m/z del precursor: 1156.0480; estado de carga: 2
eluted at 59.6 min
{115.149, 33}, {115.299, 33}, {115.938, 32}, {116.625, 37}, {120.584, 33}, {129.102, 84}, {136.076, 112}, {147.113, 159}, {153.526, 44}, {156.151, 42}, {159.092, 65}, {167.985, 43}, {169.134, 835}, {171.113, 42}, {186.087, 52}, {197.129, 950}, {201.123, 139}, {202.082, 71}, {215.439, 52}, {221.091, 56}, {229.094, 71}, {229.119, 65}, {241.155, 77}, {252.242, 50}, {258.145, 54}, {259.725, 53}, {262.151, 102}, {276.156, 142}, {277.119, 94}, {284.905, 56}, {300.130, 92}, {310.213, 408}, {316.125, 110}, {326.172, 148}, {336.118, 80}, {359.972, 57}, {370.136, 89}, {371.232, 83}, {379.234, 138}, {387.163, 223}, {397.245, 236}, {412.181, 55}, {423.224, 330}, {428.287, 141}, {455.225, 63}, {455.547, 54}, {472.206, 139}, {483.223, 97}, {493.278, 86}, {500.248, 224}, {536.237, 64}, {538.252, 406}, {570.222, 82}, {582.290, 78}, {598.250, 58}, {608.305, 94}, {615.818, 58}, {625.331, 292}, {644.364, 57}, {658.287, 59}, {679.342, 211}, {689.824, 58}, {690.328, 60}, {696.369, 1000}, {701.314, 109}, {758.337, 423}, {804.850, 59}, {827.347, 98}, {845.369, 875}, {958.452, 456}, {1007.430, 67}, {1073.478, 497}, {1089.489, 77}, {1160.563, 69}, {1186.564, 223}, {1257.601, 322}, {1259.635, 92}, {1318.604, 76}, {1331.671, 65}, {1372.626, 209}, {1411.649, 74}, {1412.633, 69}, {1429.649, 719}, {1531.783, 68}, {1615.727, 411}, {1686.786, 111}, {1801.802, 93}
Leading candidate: (+26)-AVLSNNAWGDALDISGYDFEK
Confidence: probable
Theoretical neutral mass: 2310.0804 Da
Error: +0.4 ppm
Share of listed intensity explained: 77%
Assigned peaks: y1 (147.113), y2 (276.156), y3 (423.224), y4 (538.252), y5 (701.314), y6 (758.337), y7 (845.369), y8 (958.452), y9 (1073.478), y10 (1186.564), y11 (1257.601), y12 (1372.626), y13 (1429.649), y14 (1615.727), b2 (197.129), b3 (310.213), b4 (397.245), b6 (625.331), b7 (696.369), y1-H2O (129.102), y2-H2O (258.145), y13-H2O (1411.649), y13-NH3 (1412.633), b4-H2O (379.234), b5-H2O (493.278), b6-NH3 (608.305), b7-NH3 (679.342), a2 (169.134), internal NA (186.087), internal LS (201.123), internal SN (202.082), internal GY (221.091), internal NN (229.094), internal LD (229.119), internal FE (277.119), internal NNA (300.130), internal SNN (316.125), internal GYD (336.118), internal SNNA (387.163), Imm-Y (136.076), Imm-W (159.092)

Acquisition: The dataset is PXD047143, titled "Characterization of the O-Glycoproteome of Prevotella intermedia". The specimen is from Prevotella intermedia ATCC 25611 = DSM 20706. Recorded for this sample: strain: ATCC 25611. enzyme=trypsin. Mass spectrometer used: Orbitrap Fusion Lumos.